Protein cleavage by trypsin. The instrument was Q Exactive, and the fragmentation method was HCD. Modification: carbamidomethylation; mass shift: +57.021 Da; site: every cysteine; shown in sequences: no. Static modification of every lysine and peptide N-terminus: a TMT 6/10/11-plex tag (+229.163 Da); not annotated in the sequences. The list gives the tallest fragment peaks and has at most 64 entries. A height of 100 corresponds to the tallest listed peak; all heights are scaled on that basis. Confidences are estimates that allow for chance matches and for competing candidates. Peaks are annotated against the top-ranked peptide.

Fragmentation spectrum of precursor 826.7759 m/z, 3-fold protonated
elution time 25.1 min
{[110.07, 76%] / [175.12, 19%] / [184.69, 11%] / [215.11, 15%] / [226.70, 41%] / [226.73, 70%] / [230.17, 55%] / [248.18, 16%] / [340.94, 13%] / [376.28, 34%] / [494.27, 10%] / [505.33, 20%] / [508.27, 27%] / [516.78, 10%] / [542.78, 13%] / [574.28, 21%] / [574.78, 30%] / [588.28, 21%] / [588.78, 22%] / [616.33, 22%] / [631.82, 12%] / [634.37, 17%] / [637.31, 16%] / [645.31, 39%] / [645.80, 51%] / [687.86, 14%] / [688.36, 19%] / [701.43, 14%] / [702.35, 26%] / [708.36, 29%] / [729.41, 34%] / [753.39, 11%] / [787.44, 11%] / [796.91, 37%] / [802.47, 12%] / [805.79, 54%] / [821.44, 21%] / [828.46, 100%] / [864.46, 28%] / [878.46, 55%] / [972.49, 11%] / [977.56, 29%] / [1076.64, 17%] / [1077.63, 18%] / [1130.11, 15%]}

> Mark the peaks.
376.28 y1 +K | 505.33 y2 +E | 634.37 y3 +E | 864.46 y5 +TE | 977.56 y6 +L | 1076.64 y7 +V | 508.27 b2 +YD | 637.31 b3 +E | 708.36 b4 +A | 821.44 b5 +I | 878.46 b6 +G | 588.28 b8^2+ +HC | 645.31 b9^2+ +N | 110.07 Imm-H | 230.17 cleaved tag | 588.78 b8^2+ iso1 | 645.80 b9^2+ iso1 | 1077.63 y7 iso1

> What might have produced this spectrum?
- YDEAIGHCNIVLTEEEK (confidence 0.99)

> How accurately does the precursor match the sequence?
theoretical_mz=826.7577; error=+22.0 ppm.

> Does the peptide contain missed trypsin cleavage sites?
No, none.

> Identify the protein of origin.
Peptidyl-prolyl cis-trans isomerase FKBP42 (FKBP42, Q9LDC0), residues 246 to 262 (shared; other genes: 1).

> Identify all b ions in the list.
b2, b3, b4, b5, b6, b8 and b9.